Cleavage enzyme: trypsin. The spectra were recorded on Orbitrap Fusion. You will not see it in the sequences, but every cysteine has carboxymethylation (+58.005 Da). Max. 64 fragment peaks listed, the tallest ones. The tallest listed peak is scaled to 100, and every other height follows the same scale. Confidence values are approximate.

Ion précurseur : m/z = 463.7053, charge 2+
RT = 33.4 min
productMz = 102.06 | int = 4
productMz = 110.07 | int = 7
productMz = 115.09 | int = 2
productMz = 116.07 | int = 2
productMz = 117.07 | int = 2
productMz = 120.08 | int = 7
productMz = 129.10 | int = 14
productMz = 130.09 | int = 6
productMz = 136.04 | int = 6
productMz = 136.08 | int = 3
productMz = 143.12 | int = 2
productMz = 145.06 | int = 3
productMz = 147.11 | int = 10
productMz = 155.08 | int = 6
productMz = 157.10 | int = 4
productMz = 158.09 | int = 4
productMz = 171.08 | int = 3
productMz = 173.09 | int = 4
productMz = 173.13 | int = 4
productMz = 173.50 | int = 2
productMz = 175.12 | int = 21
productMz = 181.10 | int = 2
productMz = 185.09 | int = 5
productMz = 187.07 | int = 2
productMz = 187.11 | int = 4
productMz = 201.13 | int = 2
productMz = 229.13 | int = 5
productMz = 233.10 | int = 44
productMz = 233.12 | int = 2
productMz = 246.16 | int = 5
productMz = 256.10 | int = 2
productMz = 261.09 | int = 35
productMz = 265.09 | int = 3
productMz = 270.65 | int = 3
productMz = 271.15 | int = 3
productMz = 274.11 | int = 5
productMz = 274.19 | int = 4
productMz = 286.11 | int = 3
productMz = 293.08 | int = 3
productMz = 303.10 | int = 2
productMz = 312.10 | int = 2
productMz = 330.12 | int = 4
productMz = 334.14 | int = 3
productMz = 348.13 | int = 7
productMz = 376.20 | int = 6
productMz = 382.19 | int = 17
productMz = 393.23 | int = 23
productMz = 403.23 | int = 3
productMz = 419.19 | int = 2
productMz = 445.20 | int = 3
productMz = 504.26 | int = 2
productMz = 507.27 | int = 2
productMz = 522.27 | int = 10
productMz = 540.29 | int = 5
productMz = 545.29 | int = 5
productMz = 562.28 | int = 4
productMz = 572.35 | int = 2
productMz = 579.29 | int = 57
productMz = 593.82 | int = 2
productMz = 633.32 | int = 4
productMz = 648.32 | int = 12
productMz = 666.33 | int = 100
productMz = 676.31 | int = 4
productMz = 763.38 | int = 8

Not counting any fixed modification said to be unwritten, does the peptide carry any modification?
Yes; dioxidation on M1.

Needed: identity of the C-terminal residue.
Arginine, written R.

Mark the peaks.
666.33 is y6; 579.29 is y5; 233.10 is a2; 261.09 is b2; 393.23 is y3; 175.12 is y1; 382.19 is y7++; 648.32 is y6-H2O; 522.27 is y4; 763.38 is y7; 120.08 is imm F; 348.13 is b3; 376.20 is y3-NH3; 136.04 is a1; 246.16 is y2; 185.09 is internal-PS; 274.11 is internal-SGE; 229.13 is y2-NH3; 157.10 is internal-PS-CO; 330.12 is b3-H2O; 158.09 is y1-NH3; 102.06 is imm E; 145.06 is internal-SG; 334.14 is internal-GEF; 256.10 is internal-SGE-H2O; 504.26 is y4-H2O; 187.07 is internal-GE; 117.07 is internal-SG-CO

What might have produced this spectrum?
M[Dioxidation]PSGEFAR
Confidence: 0.90

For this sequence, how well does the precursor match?
Compared with the calculated m/z (463.7055), the error amounts to -0.3 ppm.

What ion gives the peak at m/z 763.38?
The peak at m/z 763.38 comes from y7, that is, the last 7 residues (PSGEFAR), charge 1+.

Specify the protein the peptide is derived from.
DNA sliding clamp PCNA (PCNA, A0A8W4FQE3), residues 150 to 157 (not unique: other genes encoding it, 2).

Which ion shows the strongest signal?
That peak, m/z 666.33, is y6: the last 6 residues (SGEFAR), charge 1+.